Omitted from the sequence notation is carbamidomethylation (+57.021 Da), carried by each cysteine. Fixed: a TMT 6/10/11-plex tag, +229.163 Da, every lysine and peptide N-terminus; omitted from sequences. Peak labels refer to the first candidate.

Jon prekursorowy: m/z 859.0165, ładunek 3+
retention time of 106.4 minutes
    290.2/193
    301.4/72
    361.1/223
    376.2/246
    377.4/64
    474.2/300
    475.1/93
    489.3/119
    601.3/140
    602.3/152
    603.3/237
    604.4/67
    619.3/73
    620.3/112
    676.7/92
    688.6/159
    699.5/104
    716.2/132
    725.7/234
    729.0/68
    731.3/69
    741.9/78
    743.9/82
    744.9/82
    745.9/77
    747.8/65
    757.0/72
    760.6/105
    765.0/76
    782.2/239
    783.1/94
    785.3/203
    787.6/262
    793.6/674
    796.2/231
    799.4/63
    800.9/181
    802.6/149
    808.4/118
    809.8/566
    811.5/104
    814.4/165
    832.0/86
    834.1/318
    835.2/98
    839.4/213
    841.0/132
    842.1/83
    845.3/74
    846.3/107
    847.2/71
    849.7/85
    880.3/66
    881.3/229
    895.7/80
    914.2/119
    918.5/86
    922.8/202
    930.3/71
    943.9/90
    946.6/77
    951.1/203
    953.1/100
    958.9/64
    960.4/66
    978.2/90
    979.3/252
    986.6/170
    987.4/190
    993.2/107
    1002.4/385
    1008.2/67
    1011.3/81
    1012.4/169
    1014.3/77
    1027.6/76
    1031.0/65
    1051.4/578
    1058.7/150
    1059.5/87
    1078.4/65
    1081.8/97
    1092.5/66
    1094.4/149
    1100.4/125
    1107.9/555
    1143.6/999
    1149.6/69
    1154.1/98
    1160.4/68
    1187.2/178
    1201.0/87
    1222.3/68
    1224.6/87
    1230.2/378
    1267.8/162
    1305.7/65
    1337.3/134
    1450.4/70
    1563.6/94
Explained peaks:
  290.2 y2 +DR
  361.1 y3 +A
  474.2 y4 +L
  603.3 y5 +E
  716.2 y6 +L
  845.3 y7 +E
  1012.4 y8 +S(ph)
  741.9 y12++
  799.4 y13++ +D
  1222.3 b8
  1337.3 b9 +D
  1450.4 b10 +L
  725.7 b10++
  1563.6 b11 +L
  782.2 b11++
  930.3 b13++ +S(ph)E
  1051.4 b15++ +LE
  1107.9 b16++ +L
  1143.6 b17++ +A
  1201.0 b18++ +D
  1027.6 y9-H3PO4
  880.3 b6-H3PO4
  960.4 b6-H2O
  881.3 b13-H3PO4++
  1002.4 b15-H3PO4++
  1094.4 b17-H3PO4++
  620.3 b9-H3PO4++ or y10++
  978.2 b6 or b14-H2O++
  475.1 y4 isotope
  604.4 y5 isotope
Peptide matches:
1) VGS(ph)ES(ph)EDEDLLS(ph)ELELADR	0.95
Intensity explained: 38%; Bonds covered: 13 of 18; Protein: snRNA-activating protein complex subunit 4 (SNAPC4, Q5SXM2); Organism: Homo sapiens

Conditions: The sample material stems from Homo sapiens. Sample details: strain: HEK293T; material: cells; extract: phosphopeptide enrichment (Fe-NTA); fraction: 2. Enzyme used for proteolysis: trypsin. Note that the data were acquired on Orbitrap Fusion Lumos with CID fragmentation. Fragment tolerance: 0.5 m/z.